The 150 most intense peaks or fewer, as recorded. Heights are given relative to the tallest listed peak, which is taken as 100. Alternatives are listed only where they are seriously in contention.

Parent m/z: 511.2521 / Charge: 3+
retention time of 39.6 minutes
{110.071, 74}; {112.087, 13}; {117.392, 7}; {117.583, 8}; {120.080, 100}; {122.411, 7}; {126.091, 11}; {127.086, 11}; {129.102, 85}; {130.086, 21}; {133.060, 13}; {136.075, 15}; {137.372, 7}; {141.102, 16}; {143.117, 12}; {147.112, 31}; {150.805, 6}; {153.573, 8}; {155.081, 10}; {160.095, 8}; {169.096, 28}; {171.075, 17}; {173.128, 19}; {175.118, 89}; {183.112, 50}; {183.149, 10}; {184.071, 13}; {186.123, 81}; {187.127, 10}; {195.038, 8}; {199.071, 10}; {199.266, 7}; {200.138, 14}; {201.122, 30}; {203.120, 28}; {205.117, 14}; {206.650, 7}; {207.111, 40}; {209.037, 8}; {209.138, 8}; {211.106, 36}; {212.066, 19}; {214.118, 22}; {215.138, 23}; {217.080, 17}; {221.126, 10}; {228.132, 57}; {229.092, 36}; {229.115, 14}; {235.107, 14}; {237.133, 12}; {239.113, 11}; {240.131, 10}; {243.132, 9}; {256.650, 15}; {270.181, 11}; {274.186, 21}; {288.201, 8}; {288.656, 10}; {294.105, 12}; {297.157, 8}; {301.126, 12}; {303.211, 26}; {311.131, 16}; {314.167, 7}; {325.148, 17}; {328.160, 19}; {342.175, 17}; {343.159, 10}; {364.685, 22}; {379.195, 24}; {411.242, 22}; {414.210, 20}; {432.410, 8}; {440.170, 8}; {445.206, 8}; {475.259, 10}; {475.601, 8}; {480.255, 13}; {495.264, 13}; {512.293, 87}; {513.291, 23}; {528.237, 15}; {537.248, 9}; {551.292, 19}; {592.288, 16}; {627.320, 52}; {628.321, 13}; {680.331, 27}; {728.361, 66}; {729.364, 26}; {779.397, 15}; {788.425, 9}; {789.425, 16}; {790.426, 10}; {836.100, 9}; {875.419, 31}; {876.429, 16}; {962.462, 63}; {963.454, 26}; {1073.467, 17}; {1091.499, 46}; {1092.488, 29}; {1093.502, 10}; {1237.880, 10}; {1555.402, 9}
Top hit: LNNVESFTDTHVR (confidence 0.99)
Formula: C65H102N20O23
Calculated monoisotopic mass: 1530.7427 Da
Precursor error: -5.3 ppm
Intensity explained: 38%
Backbone bonds with an ion: 11 of 12
Protein match: DUF3386 family protein (NITMOv2_2388, A0A0K2GCX5)
Position in protein: 179-191
Protein's organism: Nitrospira moscoviensis
Observed mass: 1530.734 Da
Stretches of unproven order: L1-N2
Explained peaks:
ion	m/z
immonium H	110.07
immonium R-NH3	112.09
immonium F	120.08
y1	175.12
a2	200.14
b2-NH3	211.11
b2	228.13
y4^2+	256.65
y2	274.19
y5^2+	314.17
b3-NH3	325.15
int. NNV	328.16
b3	342.18
int. NVE	343.16
y6^2+	364.69
y3	411.24
y4-NH3	495.26
y9-H2O^2+	537.25
y5	627.32
y5 isotope	628.32
y6	728.36
y6 isotope	729.36
y7	875.42
y7 isotope	876.43
y8	962.46
y9	1091.50

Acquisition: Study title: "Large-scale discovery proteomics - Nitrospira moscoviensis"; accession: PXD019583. The material is from Nitrospira moscoviensis. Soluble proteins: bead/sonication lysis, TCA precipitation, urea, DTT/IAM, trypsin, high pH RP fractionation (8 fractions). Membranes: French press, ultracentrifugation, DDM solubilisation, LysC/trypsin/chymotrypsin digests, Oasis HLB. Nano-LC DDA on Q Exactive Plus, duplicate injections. The sample: run type: fraction series; strain: M-1; genome: NZ_CP011801.1; material: cells; medium: NOB mineral salts medium with nitrite; setting: membrane bioreactor, steady state; extract: soluble protein fraction, high pH reversed-phase fractionated; fraction: high pH fraction 8. Proteins were subjected to digestion with trypsin.